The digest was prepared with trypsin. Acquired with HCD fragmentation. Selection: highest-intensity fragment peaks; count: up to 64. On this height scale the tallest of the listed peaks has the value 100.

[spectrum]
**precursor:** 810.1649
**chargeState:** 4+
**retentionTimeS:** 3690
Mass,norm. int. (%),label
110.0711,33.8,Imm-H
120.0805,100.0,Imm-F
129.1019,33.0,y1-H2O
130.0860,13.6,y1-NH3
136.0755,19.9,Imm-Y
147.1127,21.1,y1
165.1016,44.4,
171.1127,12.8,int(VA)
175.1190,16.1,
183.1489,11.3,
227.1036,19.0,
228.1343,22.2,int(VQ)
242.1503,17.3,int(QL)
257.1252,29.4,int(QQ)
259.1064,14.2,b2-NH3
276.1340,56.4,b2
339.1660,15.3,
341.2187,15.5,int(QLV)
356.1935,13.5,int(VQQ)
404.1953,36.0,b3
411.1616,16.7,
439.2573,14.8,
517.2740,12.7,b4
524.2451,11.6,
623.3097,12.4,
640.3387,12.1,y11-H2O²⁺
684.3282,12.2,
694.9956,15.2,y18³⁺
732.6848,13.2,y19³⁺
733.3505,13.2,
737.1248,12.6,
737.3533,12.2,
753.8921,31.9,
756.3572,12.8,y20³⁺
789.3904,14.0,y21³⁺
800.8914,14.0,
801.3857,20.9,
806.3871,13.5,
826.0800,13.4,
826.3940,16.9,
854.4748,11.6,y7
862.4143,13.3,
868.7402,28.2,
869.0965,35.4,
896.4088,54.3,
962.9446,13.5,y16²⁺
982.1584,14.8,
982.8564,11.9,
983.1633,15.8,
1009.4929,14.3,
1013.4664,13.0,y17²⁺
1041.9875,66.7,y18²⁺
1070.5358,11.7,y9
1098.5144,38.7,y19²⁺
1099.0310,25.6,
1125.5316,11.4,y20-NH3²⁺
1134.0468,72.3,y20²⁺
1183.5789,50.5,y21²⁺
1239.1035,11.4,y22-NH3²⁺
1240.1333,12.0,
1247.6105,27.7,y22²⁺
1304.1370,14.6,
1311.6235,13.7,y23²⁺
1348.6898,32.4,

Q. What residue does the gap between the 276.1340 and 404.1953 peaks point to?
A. Peak-to-peak difference 128.0613; matches glutamine (Q), residue mass 128.0586.

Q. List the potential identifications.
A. FQQLVQQVALGTMAHC(cam)QNLTDRLSTYSK
Certainty: probable

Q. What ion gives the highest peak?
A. The signal at m/z 120.0805 is annotated Imm-F: the immonium ion of phenylalanine.

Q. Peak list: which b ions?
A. b2, b3 and b4.